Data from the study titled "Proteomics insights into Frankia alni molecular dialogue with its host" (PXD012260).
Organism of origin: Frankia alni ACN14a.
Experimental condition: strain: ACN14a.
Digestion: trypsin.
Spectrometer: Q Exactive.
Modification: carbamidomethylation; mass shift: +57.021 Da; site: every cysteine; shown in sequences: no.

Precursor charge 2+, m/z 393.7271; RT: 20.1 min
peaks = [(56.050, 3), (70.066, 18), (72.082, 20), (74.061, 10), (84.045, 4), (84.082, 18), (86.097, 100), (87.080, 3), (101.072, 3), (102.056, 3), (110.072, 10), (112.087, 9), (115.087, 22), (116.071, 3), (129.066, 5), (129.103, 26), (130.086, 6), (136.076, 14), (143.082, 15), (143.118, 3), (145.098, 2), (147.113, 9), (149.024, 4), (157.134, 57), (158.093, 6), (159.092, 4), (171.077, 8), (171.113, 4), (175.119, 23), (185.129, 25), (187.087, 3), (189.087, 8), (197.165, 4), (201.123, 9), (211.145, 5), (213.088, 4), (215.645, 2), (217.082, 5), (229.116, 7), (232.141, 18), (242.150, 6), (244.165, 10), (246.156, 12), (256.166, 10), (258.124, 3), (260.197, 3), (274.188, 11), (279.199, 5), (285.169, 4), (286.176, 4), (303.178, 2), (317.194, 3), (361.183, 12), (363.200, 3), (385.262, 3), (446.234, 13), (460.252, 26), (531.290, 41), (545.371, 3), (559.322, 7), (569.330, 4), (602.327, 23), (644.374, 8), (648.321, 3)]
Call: ALGVAEAR (0.65); alternatively AIAEQVR (0.05)
Assignments, assuming the first: 86.097 is imm L/I; 157.134 is a2; 185.129 is b2; 175.119 is y1; 602.327 is y6; 72.082 is imm V; 446.234 is y4; 246.156 is y2; 112.087 is imm R-NH3; 158.093 is y1-NH3; 242.150 is b3; 84.045 is imm E-H2O; 102.056 is imm E